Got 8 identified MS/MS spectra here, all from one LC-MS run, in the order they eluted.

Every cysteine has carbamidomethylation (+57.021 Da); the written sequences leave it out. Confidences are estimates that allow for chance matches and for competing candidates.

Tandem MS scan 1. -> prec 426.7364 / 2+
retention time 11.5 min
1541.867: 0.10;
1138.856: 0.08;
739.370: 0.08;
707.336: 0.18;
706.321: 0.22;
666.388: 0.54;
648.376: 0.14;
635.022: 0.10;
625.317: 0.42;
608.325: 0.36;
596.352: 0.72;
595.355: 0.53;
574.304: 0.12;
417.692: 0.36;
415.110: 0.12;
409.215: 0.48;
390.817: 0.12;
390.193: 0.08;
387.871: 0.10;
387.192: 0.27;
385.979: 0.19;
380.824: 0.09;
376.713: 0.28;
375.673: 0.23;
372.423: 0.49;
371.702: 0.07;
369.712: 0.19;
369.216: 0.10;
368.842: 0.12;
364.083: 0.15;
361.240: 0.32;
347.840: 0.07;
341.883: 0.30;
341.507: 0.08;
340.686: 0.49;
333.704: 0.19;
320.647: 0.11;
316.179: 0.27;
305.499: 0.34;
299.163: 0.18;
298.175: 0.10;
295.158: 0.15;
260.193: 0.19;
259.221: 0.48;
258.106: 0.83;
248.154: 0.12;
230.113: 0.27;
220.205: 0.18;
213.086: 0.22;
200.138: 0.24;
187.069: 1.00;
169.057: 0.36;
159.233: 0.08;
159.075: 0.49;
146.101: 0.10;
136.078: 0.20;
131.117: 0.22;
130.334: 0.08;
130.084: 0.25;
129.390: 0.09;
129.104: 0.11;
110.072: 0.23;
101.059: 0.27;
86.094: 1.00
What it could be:
#1 DAAPHLTK (prob. 85%)
Peaks accounted for: 248.154 (y(2)), 361.240 (y(3)), 595.355 (y(5)), 298.175 (y(5) 2+), 666.388 (y(6)), 333.704 (y(6) 2+), 369.216 (y(7) 2+), 187.069 (b(2)), 258.106 (b(3)), 130.084 (y(1)-NH3), 648.376 (y(6)-H2O), 169.057 (b(2)-H2O), 159.075 (a(2)), 230.113 (a(3)), 86.094 (Imm-L/I), 110.072 (Imm-H)

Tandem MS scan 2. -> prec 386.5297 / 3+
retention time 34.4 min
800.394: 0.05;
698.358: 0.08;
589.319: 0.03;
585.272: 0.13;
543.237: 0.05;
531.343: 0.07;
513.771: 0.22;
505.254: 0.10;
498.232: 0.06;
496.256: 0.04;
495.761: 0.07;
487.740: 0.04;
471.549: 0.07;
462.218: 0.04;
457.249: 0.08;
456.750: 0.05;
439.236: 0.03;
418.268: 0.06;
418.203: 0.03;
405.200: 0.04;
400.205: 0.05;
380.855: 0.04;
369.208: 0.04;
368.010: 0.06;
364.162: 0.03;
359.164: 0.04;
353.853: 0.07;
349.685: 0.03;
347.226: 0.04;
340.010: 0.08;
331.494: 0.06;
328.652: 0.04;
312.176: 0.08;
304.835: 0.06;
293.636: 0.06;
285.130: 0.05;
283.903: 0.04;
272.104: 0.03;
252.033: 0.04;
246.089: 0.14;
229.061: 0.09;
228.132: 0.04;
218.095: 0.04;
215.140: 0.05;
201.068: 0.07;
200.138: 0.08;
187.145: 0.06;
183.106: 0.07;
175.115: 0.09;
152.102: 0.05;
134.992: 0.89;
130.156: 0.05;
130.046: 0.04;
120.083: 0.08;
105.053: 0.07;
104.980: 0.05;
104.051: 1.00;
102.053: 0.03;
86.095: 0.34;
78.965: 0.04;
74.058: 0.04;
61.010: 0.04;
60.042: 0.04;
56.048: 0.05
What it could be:
#1 MNLTLSADHR (prob. 99%)
Peaks accounted for: 312.176 (y(2)), 585.272 (y(5)), 698.358 (y(6)), 349.685 (y(6) 2+), 400.205 (y(7) 2+), 456.750 (y(8) 2+), 304.835 (y(8) 3+), 513.771 (y(9) 2+), 246.089 (b(2)), 505.254 (y(9)-NH3 2+), 229.061 (b(2)-NH3), 218.095 (a(2)), 380.855 (prec-NH3 3+), 187.145 (int. LT-CO), 200.138 (int. NL-CO), 215.140 (int. LT), 228.132 (int. NL), 86.095 (Imm-L/I), 104.051 (Imm-M)

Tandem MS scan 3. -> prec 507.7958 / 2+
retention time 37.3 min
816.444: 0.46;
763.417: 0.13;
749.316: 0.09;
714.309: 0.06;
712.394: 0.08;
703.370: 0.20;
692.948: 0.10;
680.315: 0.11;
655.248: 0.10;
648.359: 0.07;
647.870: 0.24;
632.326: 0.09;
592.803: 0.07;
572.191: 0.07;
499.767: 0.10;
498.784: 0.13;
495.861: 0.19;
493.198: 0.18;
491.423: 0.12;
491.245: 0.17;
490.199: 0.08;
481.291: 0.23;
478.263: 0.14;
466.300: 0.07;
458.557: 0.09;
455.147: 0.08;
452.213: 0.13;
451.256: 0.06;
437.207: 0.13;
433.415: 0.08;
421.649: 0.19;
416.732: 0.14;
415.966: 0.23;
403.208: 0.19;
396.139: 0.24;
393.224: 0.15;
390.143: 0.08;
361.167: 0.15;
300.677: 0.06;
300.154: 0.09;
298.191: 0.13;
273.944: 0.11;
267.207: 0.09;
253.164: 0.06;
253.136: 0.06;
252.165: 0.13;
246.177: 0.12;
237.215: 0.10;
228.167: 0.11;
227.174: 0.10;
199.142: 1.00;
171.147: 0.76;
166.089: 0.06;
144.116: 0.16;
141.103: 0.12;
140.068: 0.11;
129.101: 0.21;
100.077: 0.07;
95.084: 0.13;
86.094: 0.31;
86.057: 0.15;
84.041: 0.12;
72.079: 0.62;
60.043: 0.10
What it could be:
#1 VVLADGDVVK (prob. 90%)
Peaks accounted for: 246.177 (y(2)), 632.326 (y(6)), 703.370 (y(7)), 816.444 (y(8)), 199.142 (b(2)), 129.101 (y(1)-H2O), 171.147 (a(2)), 498.784 (prec-H2O 2+), 300.154 (int. LAD), 72.079 (Imm-V), 86.094 (Imm-L/I)

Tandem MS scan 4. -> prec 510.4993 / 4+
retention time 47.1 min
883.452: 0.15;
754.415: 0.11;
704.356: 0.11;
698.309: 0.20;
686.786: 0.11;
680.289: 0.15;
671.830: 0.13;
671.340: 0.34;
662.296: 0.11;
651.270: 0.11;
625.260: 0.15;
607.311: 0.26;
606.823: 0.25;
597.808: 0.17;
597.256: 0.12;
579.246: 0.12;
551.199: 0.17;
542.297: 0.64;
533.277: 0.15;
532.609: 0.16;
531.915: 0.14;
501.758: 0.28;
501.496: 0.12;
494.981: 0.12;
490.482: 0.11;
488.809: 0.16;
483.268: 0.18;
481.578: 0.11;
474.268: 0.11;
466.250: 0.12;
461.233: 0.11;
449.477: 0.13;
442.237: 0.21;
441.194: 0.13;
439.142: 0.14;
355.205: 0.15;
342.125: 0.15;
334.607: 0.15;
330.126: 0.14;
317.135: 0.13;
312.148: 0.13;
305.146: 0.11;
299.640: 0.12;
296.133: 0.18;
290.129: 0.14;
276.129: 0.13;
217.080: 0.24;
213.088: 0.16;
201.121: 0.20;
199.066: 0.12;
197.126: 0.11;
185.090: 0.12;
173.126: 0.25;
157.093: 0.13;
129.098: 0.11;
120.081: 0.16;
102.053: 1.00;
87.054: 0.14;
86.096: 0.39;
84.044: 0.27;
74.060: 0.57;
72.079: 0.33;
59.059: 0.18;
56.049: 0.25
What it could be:
#1 ASHAETTEESLESAIQHAK (prob. 99%)
Peaks accounted for: 74.060 (y(1) 2+), 355.205 (y(3)), 483.268 (y(4)), 754.415 (y(7)), 883.452 (y(8)), 442.237 (y(8) 2+), 542.297 (y(10) 2+), 606.823 (y(11) 2+), 671.340 (y(12) 2+), 481.578 (y(13) 3+), 296.133 (b(3)), 597.256 (b(6)), 698.309 (b(7)), 686.786 (b(13) 2+), 201.121 (y(2)-NH3), 466.250 (y(4)-NH3), 597.808 (y(11)-H2O 2+), 579.246 (b(6)-H2O), 290.129 (b(6)-H2O 2+), 680.289 (b(7)-H2O), 84.044 (Imm-E-H2O), 86.096 (Imm-L/I), 102.053 (Imm-E)

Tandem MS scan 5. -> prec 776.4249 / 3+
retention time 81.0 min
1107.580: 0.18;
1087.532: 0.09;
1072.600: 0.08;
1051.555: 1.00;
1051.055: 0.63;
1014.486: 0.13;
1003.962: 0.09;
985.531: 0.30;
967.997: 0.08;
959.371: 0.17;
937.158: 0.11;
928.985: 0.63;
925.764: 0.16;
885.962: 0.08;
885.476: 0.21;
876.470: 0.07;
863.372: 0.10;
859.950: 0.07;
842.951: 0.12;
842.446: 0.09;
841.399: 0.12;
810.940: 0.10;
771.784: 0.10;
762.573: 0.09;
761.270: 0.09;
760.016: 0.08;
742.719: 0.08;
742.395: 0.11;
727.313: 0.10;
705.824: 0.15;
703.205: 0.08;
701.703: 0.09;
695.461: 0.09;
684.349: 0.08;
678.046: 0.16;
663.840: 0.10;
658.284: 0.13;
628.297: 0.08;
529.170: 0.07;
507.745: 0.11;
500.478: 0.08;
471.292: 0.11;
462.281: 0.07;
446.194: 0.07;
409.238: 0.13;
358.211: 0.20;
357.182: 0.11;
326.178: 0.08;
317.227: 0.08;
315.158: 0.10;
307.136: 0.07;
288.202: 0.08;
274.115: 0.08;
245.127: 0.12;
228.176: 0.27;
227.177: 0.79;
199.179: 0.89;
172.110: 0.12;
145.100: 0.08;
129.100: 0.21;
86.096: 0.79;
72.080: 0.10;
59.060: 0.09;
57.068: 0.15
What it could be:
#1 IIMLSSSLVGALKPGYGAYTASK (prob. 90%)
Peaks accounted for: 1014.486 (y(10)), 507.745 (y(10) 2+), 663.840 (y(13) 2+), 885.476 (y(18) 2+), 928.985 (y(19) 2+), 985.531 (y(20) 2+), 1051.055 (y(21) 2+), 1107.580 (y(22) 2+), 227.177 (b(2)), 358.211 (b(3)), 471.292 (b(4)), 1072.600 (b(11)), 129.100 (y(1)-H2O), 876.470 (y(18)-H2O 2+), 199.179 (a(2)), 72.080 (Imm-V), 86.096 (Imm-L/I), 1051.555 (y(21) 2+ iso1)

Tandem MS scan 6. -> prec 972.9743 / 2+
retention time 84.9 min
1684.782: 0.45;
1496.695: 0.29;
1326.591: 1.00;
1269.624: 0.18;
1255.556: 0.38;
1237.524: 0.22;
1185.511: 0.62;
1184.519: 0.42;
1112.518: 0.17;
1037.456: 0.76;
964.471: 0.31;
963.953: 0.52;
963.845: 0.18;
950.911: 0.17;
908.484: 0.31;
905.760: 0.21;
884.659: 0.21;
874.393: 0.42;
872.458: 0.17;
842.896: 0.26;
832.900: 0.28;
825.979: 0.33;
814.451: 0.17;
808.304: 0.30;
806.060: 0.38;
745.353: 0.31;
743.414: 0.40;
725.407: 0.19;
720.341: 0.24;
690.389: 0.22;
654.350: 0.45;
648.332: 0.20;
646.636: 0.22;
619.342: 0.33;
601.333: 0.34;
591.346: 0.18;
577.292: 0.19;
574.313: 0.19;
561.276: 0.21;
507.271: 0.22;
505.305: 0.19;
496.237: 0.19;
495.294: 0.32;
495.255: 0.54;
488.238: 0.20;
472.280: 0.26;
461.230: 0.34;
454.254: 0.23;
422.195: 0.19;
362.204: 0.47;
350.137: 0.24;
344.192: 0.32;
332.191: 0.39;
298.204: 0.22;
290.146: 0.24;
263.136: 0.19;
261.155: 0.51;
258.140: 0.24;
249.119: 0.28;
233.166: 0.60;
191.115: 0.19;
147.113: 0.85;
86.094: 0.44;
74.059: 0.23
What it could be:
#1 LFTSGIAAFYESYYANK (prob. 99%)
Peaks accounted for: 147.113 (y(1)), 332.191 (y(3)), 495.255 (y(4)), 745.353 (y(6)), 874.393 (y(7)), 1037.456 (y(8)), 1184.519 (y(9)), 1255.556 (y(10)), 1326.591 (y(11)), 720.341 (y(12) 2+), 1496.695 (y(13)), 842.896 (y(15) 2+), 261.155 (b(2)), 362.204 (b(3)), 619.342 (b(6)), 690.389 (b(7)), 908.484 (b(9)), 1684.782 (b(15)), 344.192 (b(3)-H2O), 601.333 (b(6)-H2O), 743.414 (b(8)-H2O), 1269.624 (b(12)-H2O), 233.166 (a(2)), 591.346 (a(6)), 963.953 (prec-H2O 2+), 290.146 (int. AAF), 74.059 (Imm-T), 86.094 (Imm-L/I)

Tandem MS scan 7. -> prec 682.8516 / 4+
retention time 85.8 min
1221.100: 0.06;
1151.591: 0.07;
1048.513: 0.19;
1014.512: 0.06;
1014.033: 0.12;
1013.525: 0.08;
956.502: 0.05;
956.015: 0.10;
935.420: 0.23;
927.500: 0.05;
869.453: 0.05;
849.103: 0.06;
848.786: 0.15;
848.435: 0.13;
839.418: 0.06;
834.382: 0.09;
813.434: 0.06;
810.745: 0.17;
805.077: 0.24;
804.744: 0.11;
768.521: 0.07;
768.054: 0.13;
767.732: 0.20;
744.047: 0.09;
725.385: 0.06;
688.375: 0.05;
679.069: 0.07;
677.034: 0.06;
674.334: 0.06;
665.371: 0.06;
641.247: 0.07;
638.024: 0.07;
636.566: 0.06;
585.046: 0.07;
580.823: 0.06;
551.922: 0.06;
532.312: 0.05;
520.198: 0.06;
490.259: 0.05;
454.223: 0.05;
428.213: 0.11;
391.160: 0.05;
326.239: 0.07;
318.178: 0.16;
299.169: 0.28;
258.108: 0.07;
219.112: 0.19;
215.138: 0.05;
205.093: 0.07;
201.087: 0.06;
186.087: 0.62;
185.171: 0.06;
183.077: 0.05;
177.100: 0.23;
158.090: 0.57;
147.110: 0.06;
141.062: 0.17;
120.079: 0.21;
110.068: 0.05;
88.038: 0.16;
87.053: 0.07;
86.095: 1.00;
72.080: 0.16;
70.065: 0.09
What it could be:
#1 NAIEAGFDGVEIHAAHGYLIDQFLK (prob. 90%)
Peaks accounted for: 147.110 (y(1)), 688.375 (y(12) 2+), 813.434 (y(14) 2+), 927.500 (y(16) 2+), 956.015 (y(17) 2+), 1013.525 (y(18) 2+), 744.047 (y(20) 3+), 767.732 (y(21) 3+), 810.745 (y(22) 3+), 848.435 (y(23) 3+), 186.087 (b(2)), 299.169 (b(3)), 428.213 (b(4)), 869.453 (y(15)-NH3 2+), 158.090 (a(2)), 183.077 (int. EA-H2O), 201.087 (int. EA), 258.108 (int. EAG), 391.160 (int. DQF), 72.080 (Imm-V), 86.095 (Imm-L/I), 88.038 (Imm-D), 120.079 (Imm-F), 1014.033 (y(18) 2+ iso1)

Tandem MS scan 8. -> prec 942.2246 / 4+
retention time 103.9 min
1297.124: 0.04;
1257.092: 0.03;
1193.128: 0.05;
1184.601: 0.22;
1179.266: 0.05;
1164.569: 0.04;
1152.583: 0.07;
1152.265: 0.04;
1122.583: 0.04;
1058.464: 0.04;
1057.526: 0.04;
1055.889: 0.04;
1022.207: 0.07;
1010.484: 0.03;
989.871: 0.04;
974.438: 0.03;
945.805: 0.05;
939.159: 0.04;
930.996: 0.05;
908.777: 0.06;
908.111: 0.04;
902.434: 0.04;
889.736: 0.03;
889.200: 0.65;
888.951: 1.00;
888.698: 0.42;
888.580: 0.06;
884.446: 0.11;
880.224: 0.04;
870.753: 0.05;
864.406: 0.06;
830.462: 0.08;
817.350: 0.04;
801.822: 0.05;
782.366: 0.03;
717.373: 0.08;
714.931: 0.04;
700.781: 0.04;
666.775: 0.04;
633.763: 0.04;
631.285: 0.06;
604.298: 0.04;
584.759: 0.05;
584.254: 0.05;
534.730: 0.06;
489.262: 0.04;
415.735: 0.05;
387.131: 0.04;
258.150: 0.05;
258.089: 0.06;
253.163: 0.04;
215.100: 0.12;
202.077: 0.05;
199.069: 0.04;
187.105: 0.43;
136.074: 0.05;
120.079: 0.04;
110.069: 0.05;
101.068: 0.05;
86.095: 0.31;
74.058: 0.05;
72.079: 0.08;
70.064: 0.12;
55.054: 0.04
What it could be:
#1 DVPCETDQLSHVYTFILRPDATYTILIDNVEK (prob. 90%)
Peaks accounted for: 489.262 (y(4)), 604.298 (y(5)), 717.373 (y(6)), 830.462 (y(7)), 415.735 (y(7) 2+), 930.996 (y(16) 2+), 1193.128 (y(20) 2+), 1022.207 (y(26) 3+), 1055.889 (y(27) 3+), 1152.265 (y(29) 3+), 1184.601 (y(30) 3+), 888.698 (y(30) 4+), 215.100 (b(2)), 1058.464 (b(9)), 908.111 (b(23) 3+), 187.105 (a(2)), 387.131 (int. PCE), 70.064 (Imm-P), 72.079 (Imm-V), 86.095 (Imm-L/I), 110.069 (Imm-H), 120.079 (Imm-F), 136.074 (Imm-Y), 888.951 (y(30) 4+ iso1), 889.200 (y(30) 4+ iso2)

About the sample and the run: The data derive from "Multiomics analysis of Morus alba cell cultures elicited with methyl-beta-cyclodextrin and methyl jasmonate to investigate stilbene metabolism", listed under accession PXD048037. Source species: Morus alba. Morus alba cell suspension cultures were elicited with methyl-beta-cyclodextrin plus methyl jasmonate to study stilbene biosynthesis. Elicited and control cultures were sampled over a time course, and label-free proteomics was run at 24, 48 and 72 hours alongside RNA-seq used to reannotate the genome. The sample: material: suspension culture cells; extract: total protein, phenol extraction, tryptic digest; time: 24 h. Digested with trypsin. The peptide ions were fragmented by CID; the mass spectrometer was 6550 iFunnel Q-TOF LC/MS.